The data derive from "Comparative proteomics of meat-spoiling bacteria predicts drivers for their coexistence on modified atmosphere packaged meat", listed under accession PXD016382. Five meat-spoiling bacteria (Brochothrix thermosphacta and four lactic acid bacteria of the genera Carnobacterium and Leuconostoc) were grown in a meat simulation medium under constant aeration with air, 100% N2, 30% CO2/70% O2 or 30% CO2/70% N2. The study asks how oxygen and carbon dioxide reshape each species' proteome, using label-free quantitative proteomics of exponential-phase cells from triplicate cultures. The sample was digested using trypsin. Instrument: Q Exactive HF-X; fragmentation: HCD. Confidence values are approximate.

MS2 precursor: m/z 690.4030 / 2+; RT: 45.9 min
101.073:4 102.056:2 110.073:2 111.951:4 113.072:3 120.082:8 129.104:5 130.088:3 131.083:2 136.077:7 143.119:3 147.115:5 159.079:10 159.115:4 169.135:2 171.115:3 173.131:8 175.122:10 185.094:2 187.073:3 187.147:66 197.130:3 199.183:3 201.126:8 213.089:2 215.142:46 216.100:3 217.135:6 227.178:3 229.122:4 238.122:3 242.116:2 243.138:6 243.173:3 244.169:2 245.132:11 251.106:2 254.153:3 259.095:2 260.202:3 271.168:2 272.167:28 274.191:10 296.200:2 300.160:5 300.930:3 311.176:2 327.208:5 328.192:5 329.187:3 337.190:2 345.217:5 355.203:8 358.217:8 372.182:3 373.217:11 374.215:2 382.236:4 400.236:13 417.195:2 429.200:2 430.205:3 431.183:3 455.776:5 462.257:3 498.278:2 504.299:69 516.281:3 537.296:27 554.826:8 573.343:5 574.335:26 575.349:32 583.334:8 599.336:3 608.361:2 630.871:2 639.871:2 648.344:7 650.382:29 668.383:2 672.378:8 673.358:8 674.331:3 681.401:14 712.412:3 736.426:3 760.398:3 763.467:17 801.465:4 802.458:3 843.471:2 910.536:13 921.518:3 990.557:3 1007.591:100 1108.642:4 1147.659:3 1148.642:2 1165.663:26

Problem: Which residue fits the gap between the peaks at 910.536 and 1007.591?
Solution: The two peaks differ by 97.055; this matches proline (P), residue mass 97.053.

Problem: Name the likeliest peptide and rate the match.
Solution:
  TLGTPFIIHQPR, 99%

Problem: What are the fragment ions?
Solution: Imm-Q = 101.073 | Imm-H = 110.073 | Imm-F = 120.082 | int. GT-CO = 131.083 | int. LG-CO = 143.119 | int. GT = 159.079 | int. LG = 171.115 | y(1) = 175.122 | a(2) = 187.147 | b(2)-H2O = 197.130 | int. II-CO = 199.183 | b(2) = 215.142 | int. PF-CO = 217.135 | int. II = 227.178 | a(3) = 244.169 | int. PF = 245.132 | b(3)-H2O = 254.153 | b(3) = 272.167 | a(4) = 345.217 | b(4)-H2O = 355.203 | int. PFI = 358.217 | b(4) = 373.217 | y(6)^2 = 382.236 | y(3) = 400.236 | y(7)^2 = 455.776 | y(8)^2 = 504.299 | y(4) = 537.296 | y(9)^2 = 554.826 | y(10)-H2O^2 = 574.335 | y(10)^2 = 583.334 | int. PFIIH = 608.361 | y(11)-H2O^2 = 630.871 | y(11)^2 = 639.871 | y(5) = 650.382 | precursor-H2O^2 = 681.401 | b(7)-H2O = 712.412 | int. PFIIHQ = 736.426 | y(6) = 763.467 | y(7) = 910.536 | y(8)-NH3 = 990.557 | y(8) = 1007.591 | y(9) = 1108.642 | y(10)-H2O = 1147.659 | y(10)-NH3 = 1148.642 | y(10) = 1165.663

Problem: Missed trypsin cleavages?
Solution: There are none.

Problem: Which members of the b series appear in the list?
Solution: b2, b3 and b4.